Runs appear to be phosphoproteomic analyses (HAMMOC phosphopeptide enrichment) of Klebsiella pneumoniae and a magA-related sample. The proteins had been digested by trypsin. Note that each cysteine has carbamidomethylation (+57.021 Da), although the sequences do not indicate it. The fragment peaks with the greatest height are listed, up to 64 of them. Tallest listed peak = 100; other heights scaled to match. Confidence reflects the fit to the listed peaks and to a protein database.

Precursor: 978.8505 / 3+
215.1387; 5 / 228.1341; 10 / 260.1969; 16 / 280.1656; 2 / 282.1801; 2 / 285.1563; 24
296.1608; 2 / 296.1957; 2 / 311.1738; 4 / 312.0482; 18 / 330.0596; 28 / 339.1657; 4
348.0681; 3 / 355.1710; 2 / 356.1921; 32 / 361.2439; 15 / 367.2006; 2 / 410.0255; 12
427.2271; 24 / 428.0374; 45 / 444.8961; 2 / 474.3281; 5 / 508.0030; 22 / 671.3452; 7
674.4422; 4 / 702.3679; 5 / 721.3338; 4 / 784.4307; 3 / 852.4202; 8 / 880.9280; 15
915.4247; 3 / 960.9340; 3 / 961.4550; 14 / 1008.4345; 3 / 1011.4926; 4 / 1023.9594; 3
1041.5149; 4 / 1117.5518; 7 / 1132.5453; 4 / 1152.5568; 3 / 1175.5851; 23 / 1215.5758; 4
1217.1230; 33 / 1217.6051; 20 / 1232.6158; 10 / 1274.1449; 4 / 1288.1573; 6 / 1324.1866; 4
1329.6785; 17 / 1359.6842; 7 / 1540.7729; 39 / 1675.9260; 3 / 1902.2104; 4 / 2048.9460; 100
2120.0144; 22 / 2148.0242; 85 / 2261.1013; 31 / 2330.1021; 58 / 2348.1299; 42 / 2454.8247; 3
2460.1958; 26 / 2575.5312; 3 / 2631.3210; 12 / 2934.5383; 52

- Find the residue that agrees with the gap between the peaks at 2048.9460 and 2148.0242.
  Delta = 99.0782; match: valine (V) (residue mass 99.0684).

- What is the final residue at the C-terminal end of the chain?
  K, lysine.

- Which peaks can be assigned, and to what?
  y2 +LK (260.1969) | y3 +T (361.2439) | y4 +I (474.3281) | y6 +SI (674.4422) | b7 (671.3452) | b8 +I (784.4307) | b14 (1540.7729) | b15 2+ +Y (852.4202) | b16 2+ +G (880.9280) | b17 2+ +C (960.9340) | b18 +Q (2048.9460) | b19 +V (2148.0242) | b20 +I (2261.1013) | b21 +S (2348.1299) | y23-NH3 2+ (1324.1866) | b21-H2O (2330.1021) | b24-NH3 2+ (1329.6785) | a19 (2120.0144) | precursor (2934.5383) | IT internal (215.1387) | QV internal (228.1341)

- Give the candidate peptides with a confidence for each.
  GRGEISAIQEVERDYGCQVISIITLK
Assignment confidence: 0.99

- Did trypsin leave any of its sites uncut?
  2, on the C-terminal side of R2 and R13.

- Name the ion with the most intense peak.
  mz=2048.9460; ion=b18; description=the first 18 residues (GRGEISAIQEVERDYGCQ), charge 1+